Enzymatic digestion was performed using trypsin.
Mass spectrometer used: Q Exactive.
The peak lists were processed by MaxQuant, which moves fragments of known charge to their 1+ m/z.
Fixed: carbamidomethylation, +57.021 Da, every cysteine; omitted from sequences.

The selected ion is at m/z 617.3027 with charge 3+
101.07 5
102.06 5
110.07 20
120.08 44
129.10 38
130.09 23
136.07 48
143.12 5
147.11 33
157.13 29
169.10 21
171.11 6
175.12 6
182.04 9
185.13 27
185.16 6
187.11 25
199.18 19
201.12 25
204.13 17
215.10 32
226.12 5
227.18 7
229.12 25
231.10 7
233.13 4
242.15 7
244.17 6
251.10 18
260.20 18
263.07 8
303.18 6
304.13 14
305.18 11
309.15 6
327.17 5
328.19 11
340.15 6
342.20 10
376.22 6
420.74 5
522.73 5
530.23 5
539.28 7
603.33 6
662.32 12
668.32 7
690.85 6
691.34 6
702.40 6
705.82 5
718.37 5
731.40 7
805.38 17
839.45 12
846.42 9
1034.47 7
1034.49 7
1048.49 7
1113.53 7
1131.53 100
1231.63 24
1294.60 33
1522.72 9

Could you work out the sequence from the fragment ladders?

Precursor m/z 617.3027 at 3+ works out to 1848.886 Da neutral mass.

Reading the y ions from the C-terminus, with water plus a proton (19.018) as the start:
y1 147.11: +128.09 = K
y2 204.13: +57.02 = G
y3 305.18: +101.05 = T
y4 376.22: +71.04 = A
y5 539.28: +163.06 = Y
y6 668.32: +129.04 = E
y7 805.38: +137.06 = H
y9 1034.49: +229.11 = a mass that would fit Q + T
y10 1131.53: +97.04 = P
y11 1294.60: +163.07 = Y
y13 1522.72: +228.12 = a mass that would fit D + L/I, or E + V
Last y ion to whole peptide (MH+): 327.17 = a stretch of undetermined residues

b-ion ladder, read starting at the N-terminus, from a single proton (1.007):
b2 215.10: +214.09 = a mass that would fit D + V
b3 328.19: +113.09 = L/I

Reading, N- to C-terminus: <gap 214.09>L<gap 228.12>YP<gap 229.11>HEYATGK (unresolved stretches are given as masses). L stands for leucine or isoleucine, which have the same mass.

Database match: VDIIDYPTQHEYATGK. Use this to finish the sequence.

Gap 214.09 -> VD (214.095)
Gap 228.12 -> ID (228.111)
Gap 229.11 -> TQ (229.106)
Its calculated mass is 1848.889 Da, and the precursor gives 1848.886.

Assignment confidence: 99%
Fragment assignments: y1 (147.11); y2 (204.13); y3 (305.18); y4 (376.22); y5 (539.28); y6 (668.32); y7 (805.38); y9 (1034.49); y10 (1131.53); y11 (1294.60); y13 (1522.72); b2 (215.10); b3 (328.19); y1-18 (129.10); y1-17 (130.09); y10-18 (1113.53); a2 (187.11); internal II-28 (199.18); internal DI-28 (201.12); internal II (227.18); internal DI (229.12); internal PTQ-18 (309.15); internal PTQ (327.17); internal DII (342.20); immonium Q (101.07); immonium E (102.06); immonium H (110.07); immonium Y (136.07)